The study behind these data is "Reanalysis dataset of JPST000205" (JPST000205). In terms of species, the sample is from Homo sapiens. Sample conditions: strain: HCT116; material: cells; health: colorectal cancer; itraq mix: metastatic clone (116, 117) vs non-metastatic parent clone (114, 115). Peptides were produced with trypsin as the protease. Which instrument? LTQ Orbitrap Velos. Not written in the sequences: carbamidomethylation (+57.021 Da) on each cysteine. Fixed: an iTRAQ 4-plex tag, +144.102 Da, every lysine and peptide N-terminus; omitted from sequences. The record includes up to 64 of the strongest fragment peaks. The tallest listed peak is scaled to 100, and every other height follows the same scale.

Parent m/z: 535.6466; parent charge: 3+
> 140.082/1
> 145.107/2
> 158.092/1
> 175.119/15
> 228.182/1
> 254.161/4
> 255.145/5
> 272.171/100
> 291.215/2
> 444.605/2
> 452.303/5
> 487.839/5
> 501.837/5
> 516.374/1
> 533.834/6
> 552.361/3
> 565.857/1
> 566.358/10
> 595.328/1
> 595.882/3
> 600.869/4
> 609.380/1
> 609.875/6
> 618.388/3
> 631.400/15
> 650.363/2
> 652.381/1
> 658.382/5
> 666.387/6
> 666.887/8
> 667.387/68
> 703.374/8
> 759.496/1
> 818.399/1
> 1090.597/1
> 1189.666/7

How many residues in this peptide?
Residues: 10.

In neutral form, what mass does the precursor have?
The expression (m/z − 1.00728) × 3 evaluates to 1603.918 Da.

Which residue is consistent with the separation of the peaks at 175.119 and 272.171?
The spacing of 97.052 matches proline (P), whose residue mass is 97.053.

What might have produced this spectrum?
  VKDKVESDPR	99%

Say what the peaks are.
145.107 -> tag ion; 158.092 -> y1-NH3; 175.119 -> y1; 254.161 -> y2-H2O; 255.145 -> y2-NH3; 272.171 -> y2; 452.303 -> b4(2+); 501.837 -> b5(2+); 516.374 -> b2; 566.358 -> b6(2+); 600.869 -> b7-H2O(2+); 609.875 -> b7(2+); 631.400 -> b3; 658.382 -> b8-H2O(2+); 667.387 -> b8(2+); 759.496 -> internal KDKV

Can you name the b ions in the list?
b2, b3, b4, b5, b6, b7 and b8.

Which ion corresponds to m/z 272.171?
Peak at m/z 272.171, assigned y2: the last 2 residues (PR), charge 1+.

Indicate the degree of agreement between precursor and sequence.
We calculate m/z 535.6492, so the error is -4.9 ppm.

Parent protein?
Transcription elongation regulator 1 (TCERG1, O14776), residues 817 to 826.